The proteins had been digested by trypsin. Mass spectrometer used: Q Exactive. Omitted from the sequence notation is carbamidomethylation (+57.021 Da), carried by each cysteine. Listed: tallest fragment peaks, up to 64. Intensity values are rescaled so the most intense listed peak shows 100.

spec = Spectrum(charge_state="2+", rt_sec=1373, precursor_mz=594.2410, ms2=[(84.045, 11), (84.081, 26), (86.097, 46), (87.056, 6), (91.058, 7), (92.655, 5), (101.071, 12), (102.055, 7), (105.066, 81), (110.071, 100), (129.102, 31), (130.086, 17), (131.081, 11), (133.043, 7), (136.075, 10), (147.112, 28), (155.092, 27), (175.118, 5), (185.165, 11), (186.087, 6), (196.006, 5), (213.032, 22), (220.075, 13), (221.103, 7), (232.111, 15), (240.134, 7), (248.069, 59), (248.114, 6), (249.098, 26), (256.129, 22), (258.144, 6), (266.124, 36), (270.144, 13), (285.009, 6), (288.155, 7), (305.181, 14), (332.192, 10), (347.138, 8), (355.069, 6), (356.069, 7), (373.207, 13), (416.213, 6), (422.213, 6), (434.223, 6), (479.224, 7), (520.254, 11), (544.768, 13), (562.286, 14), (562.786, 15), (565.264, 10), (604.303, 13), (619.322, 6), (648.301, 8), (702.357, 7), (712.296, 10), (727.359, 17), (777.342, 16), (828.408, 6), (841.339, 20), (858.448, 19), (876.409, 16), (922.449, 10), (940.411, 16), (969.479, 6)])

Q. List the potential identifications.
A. SCVEM[+15.9949]MEGTK
ID confidence: 0.95

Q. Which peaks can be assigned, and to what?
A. 248.07 is b2; 129.10 is y1-18; 147.11 is y1; 84.08 is immonium K-17; 841.34 is y7; 130.09 is y1-17; 777.34 is y7-64; 940.41 is y8; 876.41 is y8-64; 305.18 is y3; 220.08 is a2; 84.05 is immonium E-18; 565.26 is y5; 712.30 is y6; 347.14 is b3; 648.30 is y6-64; 288.16 is y3-17; 102.06 is immonium E; 133.04 is immonium C(cam); 434.22 is y4; 416.21 is y4-18

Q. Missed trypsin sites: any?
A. No missed cleavages.

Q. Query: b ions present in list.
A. b2 and b3.